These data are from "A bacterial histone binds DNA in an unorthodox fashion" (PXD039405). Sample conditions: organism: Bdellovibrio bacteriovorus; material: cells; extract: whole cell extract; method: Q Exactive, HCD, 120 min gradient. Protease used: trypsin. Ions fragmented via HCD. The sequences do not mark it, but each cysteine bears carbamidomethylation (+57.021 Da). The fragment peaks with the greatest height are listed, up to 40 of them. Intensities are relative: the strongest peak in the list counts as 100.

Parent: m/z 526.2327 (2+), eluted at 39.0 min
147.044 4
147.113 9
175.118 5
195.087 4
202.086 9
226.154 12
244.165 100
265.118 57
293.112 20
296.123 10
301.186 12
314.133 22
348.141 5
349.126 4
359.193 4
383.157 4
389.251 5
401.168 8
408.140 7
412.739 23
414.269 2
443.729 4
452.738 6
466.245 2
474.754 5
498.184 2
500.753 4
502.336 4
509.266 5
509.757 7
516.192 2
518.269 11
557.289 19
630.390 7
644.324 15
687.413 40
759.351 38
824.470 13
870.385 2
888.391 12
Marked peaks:
147.113 y1
244.165 y2
359.193 y3
557.289 y5
644.324 y6
759.351 y7
888.391 y8
293.112 b2
408.140 b3
226.154 y2-18
870.385 y8-18
265.118 a2
296.123 internal PTD-18
314.133 internal PTD
401.168 internal DSPT
Best candidate: YEDSPTDPK (0.99)
Formula: C45H66N10O19; Theoretical neutral mass: 1050.4506 Da; Explained intensity: 64%; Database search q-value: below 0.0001; Precursor neutral mass: 1050.451 Da; Stretches of unproven order: P5-T6
Looks chimeric with: NNHGQITIR/2 at m/z 526.78, with y1 175.118, y3 389.251, y4 502.336, y5 630.390, y6 687.413, y7 824.470